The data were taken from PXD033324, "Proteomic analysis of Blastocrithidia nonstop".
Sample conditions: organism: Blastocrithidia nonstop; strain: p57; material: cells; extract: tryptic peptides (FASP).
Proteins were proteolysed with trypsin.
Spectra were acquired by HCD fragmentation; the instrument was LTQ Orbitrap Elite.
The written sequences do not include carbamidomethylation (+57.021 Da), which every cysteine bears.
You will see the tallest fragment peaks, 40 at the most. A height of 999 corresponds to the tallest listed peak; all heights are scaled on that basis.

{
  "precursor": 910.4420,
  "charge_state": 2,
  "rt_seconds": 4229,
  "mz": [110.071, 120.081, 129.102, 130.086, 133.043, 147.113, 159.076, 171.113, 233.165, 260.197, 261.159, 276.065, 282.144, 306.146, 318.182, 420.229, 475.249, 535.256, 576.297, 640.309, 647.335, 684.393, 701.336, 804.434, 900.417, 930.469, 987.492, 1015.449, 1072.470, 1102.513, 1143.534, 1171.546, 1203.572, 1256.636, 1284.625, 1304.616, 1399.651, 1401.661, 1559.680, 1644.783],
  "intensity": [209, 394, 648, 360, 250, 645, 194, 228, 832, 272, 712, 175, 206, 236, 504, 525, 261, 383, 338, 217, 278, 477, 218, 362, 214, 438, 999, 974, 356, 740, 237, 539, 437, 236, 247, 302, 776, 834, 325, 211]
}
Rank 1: LFGTPTTN[+0.9840]GPWATGDGVK, probability 0.99
Precursor mass error: -5.2 ppm
Matched intensity: 56%
Fragment annotation:
b_10	987.492
y_14	1401.661
a_2	233.165
y_11	1102.513
b_2	261.159
y_1-H2O	129.102
y_1	147.113
b_3	318.182
y_9	930.469
y_12	1203.572
immonium F	120.081
y_1-NH3	130.086
y_6	576.297
y_13	1304.616
y_7	647.335
y_5	475.249
int FGT	306.146
y_14²⁺	701.336
int GT	159.076